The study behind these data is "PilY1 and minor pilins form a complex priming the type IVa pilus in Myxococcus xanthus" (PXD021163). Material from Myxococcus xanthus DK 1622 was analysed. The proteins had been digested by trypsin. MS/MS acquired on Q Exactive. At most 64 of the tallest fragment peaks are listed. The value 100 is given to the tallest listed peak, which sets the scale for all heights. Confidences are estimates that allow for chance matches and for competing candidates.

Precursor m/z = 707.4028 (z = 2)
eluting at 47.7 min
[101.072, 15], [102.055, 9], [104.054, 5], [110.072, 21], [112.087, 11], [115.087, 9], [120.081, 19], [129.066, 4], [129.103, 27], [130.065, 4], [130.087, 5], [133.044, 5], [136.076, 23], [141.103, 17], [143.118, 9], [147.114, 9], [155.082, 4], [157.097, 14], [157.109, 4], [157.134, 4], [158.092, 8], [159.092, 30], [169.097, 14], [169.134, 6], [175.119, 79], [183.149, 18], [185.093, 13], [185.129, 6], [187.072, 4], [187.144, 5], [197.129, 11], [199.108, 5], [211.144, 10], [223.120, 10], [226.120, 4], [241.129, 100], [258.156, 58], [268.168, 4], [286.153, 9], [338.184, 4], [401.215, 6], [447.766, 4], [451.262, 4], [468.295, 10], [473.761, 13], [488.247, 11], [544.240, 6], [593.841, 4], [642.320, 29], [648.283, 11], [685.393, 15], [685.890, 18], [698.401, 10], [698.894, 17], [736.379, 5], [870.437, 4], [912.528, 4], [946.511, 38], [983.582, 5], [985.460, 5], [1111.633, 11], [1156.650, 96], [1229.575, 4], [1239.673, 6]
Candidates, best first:
- TRPLPLSFAQQR (secure, 99%)
Modifications: none
Elemental formula: C63H104N20O17
Monoisotopic mass: 1412.7888 Da
Mass error: +1.6 ppm
Matched intensity: 59%
Cleavages seen: 7 of 11
Protein match: Non-ribosomal peptide synthetase/polyketide synthase (MXAN_3779, Q1D5W2)
Residues: 8702-8713
Species: Myxococcus xanthus
Precursor neutral mass: 1412.791 Da
Residues the ladder does not order: T1-R2, P3-L4, P5-L6, S7-F8
Labelled peaks:
* 241.129 = b2-17
* 1156.650 = y10
* 175.119 = y1
* 258.156 = b2
* 946.511 = y8
* 120.081 = Imm-F
* 183.149 = internal PL-28
* 698.894 = precursor-17^2+
* 101.072 = Imm-Q
* 473.761 = y8^2+
* 112.087 = Imm-R-17
* 1111.633 = b10
* 468.295 = b4
* 698.401 = precursor-18^2+
* 211.144 = internal PL
* 286.153 = y2-17
* 158.092 = y1-17
* 1239.673 = b11
* 736.379 = y6
* 983.582 = b9
* 157.109 = y1-18
* 447.766 = b8-18^2+
* 912.528 = b8
* 451.262 = b4-17
* 338.184 = b3-17